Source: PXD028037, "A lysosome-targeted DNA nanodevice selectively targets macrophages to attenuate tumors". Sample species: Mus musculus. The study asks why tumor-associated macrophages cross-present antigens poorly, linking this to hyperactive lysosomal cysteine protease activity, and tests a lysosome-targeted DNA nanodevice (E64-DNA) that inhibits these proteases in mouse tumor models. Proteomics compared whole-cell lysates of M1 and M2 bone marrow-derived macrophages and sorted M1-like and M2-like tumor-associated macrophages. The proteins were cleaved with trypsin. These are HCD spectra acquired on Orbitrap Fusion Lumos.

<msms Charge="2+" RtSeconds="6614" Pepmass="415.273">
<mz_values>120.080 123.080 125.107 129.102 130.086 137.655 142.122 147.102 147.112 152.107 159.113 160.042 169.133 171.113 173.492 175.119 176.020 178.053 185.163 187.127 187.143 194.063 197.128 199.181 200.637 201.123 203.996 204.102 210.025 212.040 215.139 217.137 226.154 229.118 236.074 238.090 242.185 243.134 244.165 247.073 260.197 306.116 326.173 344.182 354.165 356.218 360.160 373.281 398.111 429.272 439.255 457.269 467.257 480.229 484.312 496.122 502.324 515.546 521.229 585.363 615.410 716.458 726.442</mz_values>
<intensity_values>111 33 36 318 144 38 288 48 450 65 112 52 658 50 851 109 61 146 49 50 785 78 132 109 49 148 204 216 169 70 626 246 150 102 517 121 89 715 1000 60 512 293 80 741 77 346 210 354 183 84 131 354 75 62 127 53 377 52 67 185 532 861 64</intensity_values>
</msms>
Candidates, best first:
* ITIEILK, probability 95%
* ITLELLK, probability 5%
The I/L forms fit the peaks equally well.
Mods: none
Formula: C39H72N8O11
Theoretical neutral mass: 828.5321 Da
Peak labels, assuming the first: 147.112 -> y1 | 260.197 -> y2 | 373.281 -> y3 | 502.324 -> y4 | 615.410 -> y5 | 716.458 -> y6 | 215.139 -> b2 | 457.269 -> b4 | 129.102 -> y1-H2O | 130.086 -> y1-NH3 | 242.185 -> y2-H2O | 484.312 -> y4-H2O | 197.128 -> b2-H2O | 439.255 -> b4-H2O | 187.143 -> a2 | 429.272 -> a4 | 326.173 -> int(TIE-H2O) | 344.182 -> int(TIE) | 356.218 -> int(IEI)